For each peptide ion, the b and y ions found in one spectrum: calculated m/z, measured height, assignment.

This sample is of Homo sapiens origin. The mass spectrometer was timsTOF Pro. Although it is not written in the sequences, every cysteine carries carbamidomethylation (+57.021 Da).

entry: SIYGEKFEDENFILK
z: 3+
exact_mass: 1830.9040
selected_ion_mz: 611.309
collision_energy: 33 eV
mass=260.197, height=429 y2
mass=364.187, height=403 b3
mass=373.281, height=858 y3
mass=520.349, height=550 y4
mass=634.392, height=654 y5
mass=641.838, height=502 y10^2
mass=656.788, height=241 b11^2
mass=706.359, height=544 y11^2
mass=734.870, height=854 y12^2
mass=763.435, height=424 y6
mass=816.401, height=1000 y13^2
mass=878.462, height=487 y7
mass=954.457, height=487 b8
mass=1007.504, height=325 y8
mass=1154.573, height=241 y9
mass=1282.668, height=58 y10

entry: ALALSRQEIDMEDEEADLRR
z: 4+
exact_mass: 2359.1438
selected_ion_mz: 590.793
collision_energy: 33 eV
mass=256.166, height=504 b3
mass=315.688, height=514 y5^2
mass=380.209, height=347 y6^2
mass=444.304, height=284 y3
mass=444.730, height=1000 y7^2
mass=502.244, height=518 y8^2
mass=559.331, height=225 y4
mass=566.765, height=577 y9^2
mass=632.285, height=986 y10^2
mass=759.411, height=108 y6
mass=801.377, height=41 b14^2
mass=874.891, height=338 y14^2
mass=1097.595, height=293 b10
mass=1378.590, height=293 y11

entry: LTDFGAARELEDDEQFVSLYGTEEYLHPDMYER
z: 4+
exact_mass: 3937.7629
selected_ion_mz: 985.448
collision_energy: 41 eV
mass=477.234, height=936 b4
mass=713.292, height=679 y5
mass=781.852, height=1000 b14^2
mass=820.357, height=899 y13^2
mass=832.431, height=615 b8
mass=901.888, height=679 y14^2
mass=958.430, height=477 y15^2
mass=961.474, height=440 b9
mass=1001.946, height=587 y16^2
mass=1051.480, height=688 y17^2
mass=1060.488, height=303 y8
mass=1562.697, height=440 b14

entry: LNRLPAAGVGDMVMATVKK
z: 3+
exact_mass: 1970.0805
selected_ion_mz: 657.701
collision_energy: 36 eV
mass=275.208, height=227 y2
mass=339.204, height=705 y6^2
mass=368.727, height=526 b7^2
mass=374.276, height=227 y3
mass=384.235, height=430 b3
mass=475.324, height=406 y4
mass=497.319, height=1000 b4
mass=532.796, height=454 b11^2
mass=540.283, height=459 y10^2
mass=546.361, height=242 y5
mass=665.409, height=391 b6
mass=677.401, height=391 y6
mass=736.446, height=575 b7
mass=776.470, height=338 y7
mass=793.468, height=454 b8
mass=892.536, height=609 b9
mass=907.510, height=203 y8
mass=949.558, height=251 b10
mass=1022.537, height=493 y9
mass=1064.585, height=580 b11
mass=1079.559, height=164 y10
mass=1195.625, height=304 b12
mass=1235.649, height=314 y12

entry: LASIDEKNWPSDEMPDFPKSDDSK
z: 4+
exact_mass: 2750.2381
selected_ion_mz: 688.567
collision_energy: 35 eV
mass=234.145, height=710 y2
mass=349.172, height=776 y3
mass=385.245, height=962 b4
mass=551.231, height=1000 y5
mass=568.267, height=878 y10^2
mass=679.326, height=252 y6
mass=698.308, height=290 y12^2
mass=776.378, height=514 y7
mass=808.867, height=84 b14^2
mass=847.864, height=813 y15^2
mass=871.452, height=738 b8
mass=923.447, height=664 y8
mass=997.925, height=785 y17^2
mass=1135.527, height=589 y10
mass=1240.550, height=84 y21^2
mass=1266.567, height=486 y11

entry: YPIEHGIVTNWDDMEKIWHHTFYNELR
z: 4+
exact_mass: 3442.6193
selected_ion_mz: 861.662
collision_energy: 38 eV
mass=374.207, height=547 b3
mass=405.711, height=656 b7^2
mass=455.245, height=930 b8^2
mass=503.250, height=539 b4
mass=608.797, height=727 y9^2
mass=640.309, height=391 b5
mass=697.330, height=617 b6
mass=810.414, height=547 b7
mass=841.420, height=734 y6
mass=900.898, height=727 b15^2
mass=909.483, height=492 b8
mass=942.468, height=586 y7
mass=952.467, height=508 y14^2
mass=1021.488, height=148 b17^2
mass=1067.494, height=734 y16^2
mass=1079.527, height=422 y8
mass=1183.057, height=1000 b19^2

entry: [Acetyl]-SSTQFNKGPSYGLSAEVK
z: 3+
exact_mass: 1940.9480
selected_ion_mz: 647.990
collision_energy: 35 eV
mass=246.181, height=970 y2
mass=318.130, height=772 b3
mass=375.224, height=1000 y3
mass=477.251, height=89 y9^2
mass=533.293, height=188 y5
mass=646.377, height=664 y6
mass=703.398, height=416 y7
mass=748.891, height=752 y14^2
mass=866.462, height=901 y8
mass=953.494, height=584 y9
mass=1050.547, height=564 y10
mass=1107.568, height=416 y11
mass=1235.663, height=198 y12
mass=1296.585, height=901 b12

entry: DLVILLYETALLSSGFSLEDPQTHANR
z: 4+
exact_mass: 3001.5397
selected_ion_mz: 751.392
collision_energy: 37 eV
mass=289.162, height=394 y2
mass=328.187, height=553 b3
mass=441.271, height=508 b4
mass=497.258, height=651 y4
mass=554.355, height=629 b5
mass=779.866, height=553 y14^2
mass=823.417, height=1000 y7
mass=879.924, height=576 y16^2
mass=1022.508, height=394 y19^2
mass=1067.486, height=432 y9
mass=1087.030, height=379 y20^2
mass=1267.603, height=394 y11
mass=1471.692, height=295 y13

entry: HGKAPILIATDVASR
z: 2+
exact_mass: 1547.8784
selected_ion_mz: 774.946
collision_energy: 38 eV
mass=323.183, height=709 b3
mass=394.220, height=1000 b4
mass=432.257, height=606 y4
mass=547.283, height=452 y5
mass=604.357, height=458 b6
mass=719.368, height=181 y7
mass=830.525, height=58 b8
mass=832.452, height=264 y8
mass=945.536, height=445 y9
mass=1058.620, height=206 y10
mass=1117.636, height=245 b11
mass=1155.673, height=348 y11
mass=1216.705, height=103 b12
mass=1226.710, height=406 y12
mass=1354.805, height=213 y13
mass=1411.827, height=581 y14